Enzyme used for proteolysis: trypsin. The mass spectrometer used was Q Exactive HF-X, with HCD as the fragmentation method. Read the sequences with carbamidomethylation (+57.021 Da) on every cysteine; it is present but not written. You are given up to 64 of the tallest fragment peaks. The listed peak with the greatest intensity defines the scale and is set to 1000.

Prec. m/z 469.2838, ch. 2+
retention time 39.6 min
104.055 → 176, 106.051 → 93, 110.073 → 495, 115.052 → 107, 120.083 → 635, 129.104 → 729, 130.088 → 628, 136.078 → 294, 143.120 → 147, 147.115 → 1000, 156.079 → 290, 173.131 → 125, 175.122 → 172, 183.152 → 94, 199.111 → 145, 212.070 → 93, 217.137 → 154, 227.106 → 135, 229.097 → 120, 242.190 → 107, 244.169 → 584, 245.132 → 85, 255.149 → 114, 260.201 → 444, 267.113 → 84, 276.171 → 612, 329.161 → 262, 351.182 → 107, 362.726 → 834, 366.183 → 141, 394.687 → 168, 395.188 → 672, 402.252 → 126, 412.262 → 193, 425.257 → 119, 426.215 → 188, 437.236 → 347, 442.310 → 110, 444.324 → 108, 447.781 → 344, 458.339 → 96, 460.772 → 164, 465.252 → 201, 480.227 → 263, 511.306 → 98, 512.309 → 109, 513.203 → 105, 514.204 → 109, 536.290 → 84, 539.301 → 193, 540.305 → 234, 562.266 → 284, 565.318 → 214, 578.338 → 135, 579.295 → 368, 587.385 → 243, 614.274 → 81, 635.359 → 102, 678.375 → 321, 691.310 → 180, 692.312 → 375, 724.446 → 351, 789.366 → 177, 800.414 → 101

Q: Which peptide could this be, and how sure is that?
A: [+43.0058]-AVHEVVLK
Match probability: 0.90

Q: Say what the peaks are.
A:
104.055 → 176 none, 106.051 → 93 none, 110.073 → 495 immonium H, 115.052 → 107 b1+, 120.083 → 635 none, 129.104 → 729 y1-H2O+, 130.088 → 628 y1-NH3+, 136.078 → 294 none, 143.120 → 147 none, 147.115 → 1000 y1+, 156.079 → 290 none, 173.131 → 125 none, 175.122 → 172 none, 183.152 → 94 none, 199.111 → 145 none, 212.070 → 93 none, 217.137 → 154 none, 227.106 → 135 none, 229.097 → 120 none, 242.190 → 107 y2-H2O+, 244.169 → 584 none, 245.132 → 85 none, 255.149 → 114 none, 260.201 → 444 y2+, 267.113 → 84 none, 276.171 → 612 none, 329.161 → 262 none, 351.182 → 107 b3+, 362.726 → 834 y6++, 366.183 → 141 internal VHE, 394.687 → 168 none, 395.188 → 672 none, 402.252 → 126 none, 412.262 → 193 y7++, 425.257 → 119 none, 426.215 → 188 none, 437.236 → 347 none, 442.310 → 110 none, 444.324 → 108 none, 447.781 → 344 none, 458.339 → 96 y4+, 460.772 → 164 p-NH3++, 465.252 → 201 internal VHEV, 480.227 → 263 b4+, 511.306 → 98 none, 512.309 → 109 none, 513.203 → 105 none, 514.204 → 109 none, 536.290 → 84 none, 539.301 → 193 none, 540.305 → 234 none, 562.266 → 284 none, 565.318 → 214 none, 578.338 → 135 none, 579.295 → 368 b5+, 587.385 → 243 y5+, 614.274 → 81 none, 635.359 → 102 none, 678.375 → 321 none, 691.310 → 180 none, 692.312 → 375 none, 724.446 → 351 y6+, 789.366 → 177 none, 800.414 → 101 none

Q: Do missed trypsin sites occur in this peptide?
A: Zero missed sites.